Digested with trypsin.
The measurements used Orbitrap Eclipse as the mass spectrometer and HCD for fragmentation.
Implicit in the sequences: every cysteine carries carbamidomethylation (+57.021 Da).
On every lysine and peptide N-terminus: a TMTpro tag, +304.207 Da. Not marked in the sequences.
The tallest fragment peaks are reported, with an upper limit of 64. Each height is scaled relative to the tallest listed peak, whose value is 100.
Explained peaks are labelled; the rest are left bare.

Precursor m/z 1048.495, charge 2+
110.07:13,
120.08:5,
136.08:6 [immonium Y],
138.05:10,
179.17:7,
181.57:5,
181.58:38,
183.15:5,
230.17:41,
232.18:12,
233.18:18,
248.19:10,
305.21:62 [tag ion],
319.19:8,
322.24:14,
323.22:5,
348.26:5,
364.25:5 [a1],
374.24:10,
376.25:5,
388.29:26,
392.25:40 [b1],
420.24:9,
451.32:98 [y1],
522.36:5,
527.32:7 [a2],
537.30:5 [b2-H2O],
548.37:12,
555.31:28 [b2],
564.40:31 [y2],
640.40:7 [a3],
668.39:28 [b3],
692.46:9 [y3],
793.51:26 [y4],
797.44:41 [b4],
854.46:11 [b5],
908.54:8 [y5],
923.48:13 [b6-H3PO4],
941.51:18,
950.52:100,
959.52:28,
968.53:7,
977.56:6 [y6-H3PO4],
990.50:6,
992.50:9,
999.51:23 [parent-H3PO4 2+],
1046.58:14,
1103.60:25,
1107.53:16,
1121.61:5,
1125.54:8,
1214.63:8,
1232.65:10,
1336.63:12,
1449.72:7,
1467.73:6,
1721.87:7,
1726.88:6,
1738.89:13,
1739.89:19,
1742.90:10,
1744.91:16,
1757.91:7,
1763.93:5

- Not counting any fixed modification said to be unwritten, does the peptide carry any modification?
  Yes, the peptide bears phosphorylation on S6 and phosphorylation on S7.

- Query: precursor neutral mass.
  The m/z less the proton mass (1.00728), all multiplied by 2, is 2094.975 Da.

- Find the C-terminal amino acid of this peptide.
  K, lysine.

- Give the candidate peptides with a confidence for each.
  {"SYLEGS(ph)S(ph)DTQLK": "99%"}